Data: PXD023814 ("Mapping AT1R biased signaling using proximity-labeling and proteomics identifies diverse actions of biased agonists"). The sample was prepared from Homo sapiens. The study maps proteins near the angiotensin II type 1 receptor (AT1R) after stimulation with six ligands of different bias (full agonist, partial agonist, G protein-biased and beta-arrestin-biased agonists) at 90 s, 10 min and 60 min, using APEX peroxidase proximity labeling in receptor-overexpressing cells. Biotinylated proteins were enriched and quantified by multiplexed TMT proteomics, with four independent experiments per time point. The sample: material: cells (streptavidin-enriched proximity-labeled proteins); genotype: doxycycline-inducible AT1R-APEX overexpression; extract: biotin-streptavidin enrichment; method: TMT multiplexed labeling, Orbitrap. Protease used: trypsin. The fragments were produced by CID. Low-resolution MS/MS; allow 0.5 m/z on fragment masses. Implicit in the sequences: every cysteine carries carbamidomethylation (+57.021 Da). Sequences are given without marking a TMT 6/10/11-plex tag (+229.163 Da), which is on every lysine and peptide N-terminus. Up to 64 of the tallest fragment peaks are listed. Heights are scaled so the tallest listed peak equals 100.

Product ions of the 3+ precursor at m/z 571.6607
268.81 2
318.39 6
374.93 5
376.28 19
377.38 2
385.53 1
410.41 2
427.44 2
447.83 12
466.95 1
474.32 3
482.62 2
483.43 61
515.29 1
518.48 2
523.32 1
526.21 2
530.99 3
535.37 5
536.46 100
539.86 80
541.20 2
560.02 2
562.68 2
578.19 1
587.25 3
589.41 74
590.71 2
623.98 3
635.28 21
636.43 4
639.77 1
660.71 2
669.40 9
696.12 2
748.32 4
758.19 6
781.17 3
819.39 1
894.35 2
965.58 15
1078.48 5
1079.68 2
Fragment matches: {"376.28": "y(1) +K", "536.46": "y(2) +C", "268.81": "y(2)++", "635.28": "y(3) +V", "318.39": "y(3)++", "748.32": "y(4) +L", "374.93": "y(4)++", "819.39": "y(5) +A", "410.41": "y(5)++", "781.17": "b(5)", "894.35": "b(6) +L", "447.83": "b(6)++", "965.58": "b(7) +A", "483.43": "b(7)++", "1078.48": "b(8) +L", "539.86": "b(8)++", "589.41": "b(9)++ +V", "669.40": "b(10)++ +C", "474.32": "b(7)-H2O++", "377.38": "y(1) isotope", "636.43": "y(3) isotope"}
Top hit: SYDSVLALVCK
Estimated confidence: very strong
Calculated mass: 1711.9584 Da
Error: +1.1 ppm
Cleavages seen: 6 of 10
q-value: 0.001
Organism: Homo sapiens
Measured neutral mass: 1711.960 Da